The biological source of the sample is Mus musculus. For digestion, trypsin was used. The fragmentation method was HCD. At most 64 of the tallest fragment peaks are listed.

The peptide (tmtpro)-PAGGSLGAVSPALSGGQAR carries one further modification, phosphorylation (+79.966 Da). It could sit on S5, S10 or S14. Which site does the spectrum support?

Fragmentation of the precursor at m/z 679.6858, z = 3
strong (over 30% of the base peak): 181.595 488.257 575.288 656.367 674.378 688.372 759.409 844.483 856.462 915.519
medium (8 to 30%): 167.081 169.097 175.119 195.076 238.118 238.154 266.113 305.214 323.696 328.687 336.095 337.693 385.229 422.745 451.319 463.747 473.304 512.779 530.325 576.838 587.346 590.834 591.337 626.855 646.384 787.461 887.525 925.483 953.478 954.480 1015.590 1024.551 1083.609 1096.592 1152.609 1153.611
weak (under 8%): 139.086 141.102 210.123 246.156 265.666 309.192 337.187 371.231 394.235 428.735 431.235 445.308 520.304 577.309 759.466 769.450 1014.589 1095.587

Site: S10. Peptide: (tmtpro)-PAGGSLGAVS(ph)PALSGGQAR. The signal assigned to y(6) at 575.288, y(7) at 688.372 and y(8) at 759.409 is compatible with S10 and not with S14. Fits S10, not S5: b(5) at 674.378, b(7) at 844.483 and b(8) at 915.519.

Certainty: secure
Annotation: 141.10 internal PA-28, 169.10 internal PA, 175.12 y(1), 246.16 y(2), 305.21 tag ion, 336.10 internal S(ph)PA, 428.74 y(9)^2, 431.24 y(4), 445.31 a(2), 473.30 b(2), 488.26 y(5), 512.78 y(11)-98^2, 530.33 b(3), 575.29 y(6), 587.35 b(4), 646.38 a(5), 656.37 b(5)-18, 674.38 b(5), 688.37 y(7), 759.41 y(8), 759.47 a(6), 769.45 b(6)-18, 787.46 b(6), 844.48 b(7), 856.46 y(9), 887.53 a(8), 915.52 b(8), 925.48 y(10)-98, 1014.59 b(9), 1015.59 b(9) isotope, 1024.55 y(11)-98, 1083.61 b(10)-98, 1095.59 y(12)-98, 1152.61 y(13)-98, 1153.61 y(13)-98 isotope